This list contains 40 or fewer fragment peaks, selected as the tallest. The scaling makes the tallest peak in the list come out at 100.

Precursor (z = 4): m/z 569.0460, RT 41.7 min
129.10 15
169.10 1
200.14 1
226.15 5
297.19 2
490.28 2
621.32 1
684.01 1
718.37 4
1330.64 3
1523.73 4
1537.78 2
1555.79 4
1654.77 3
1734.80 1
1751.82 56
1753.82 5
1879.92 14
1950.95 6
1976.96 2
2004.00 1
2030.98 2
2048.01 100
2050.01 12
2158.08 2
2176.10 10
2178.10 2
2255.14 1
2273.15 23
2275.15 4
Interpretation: PKPAKPMSQMRMATPMLMRA 99%
PTMs: none | Intensity explained: 84% | Cleavages seen: 10 of 19 | Residues the ladder does not order: S8-T14, L17-A20
Peak labels: 490.28 [y4]; 621.32 [y5 +M]; 718.37 [y6 +P]; 1523.73 [y13]; 1654.77 [y14 +M]; 1751.82 [y15 +P]; 1879.92 [y16 +K]; 1950.95 [y17 +A]; 2048.01 [y18 +P]; 2176.10 [y19 +K]; 226.15 [b2 +PK]; 1555.79 [b14]; 1734.80 [y15-NH3]; 2030.98 [y18-NH3]; 2158.08 [y19-H2O]; 1537.78 [b14-H2O]; 2273.15 [p]; 169.10 [internal PA]; 200.14 [internal AK]; 297.19 [internal KPA]

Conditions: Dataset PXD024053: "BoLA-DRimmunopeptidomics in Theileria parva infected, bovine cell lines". The sample was taken from Bos taurus. Immunopeptidomics of Theileria parva-infected bovine lymphocyte cell lines with defined BoLA genotypes, to identify parasite peptides presented by BoLA-I and BoLA-DR as candidate T-cell antigens. These runs hold BoLA-DR (ILA-21) eluted peptides from individual cell lines, split into pooled odd and even HPLC fractions. Note that the peptides were measured with no protease digestion.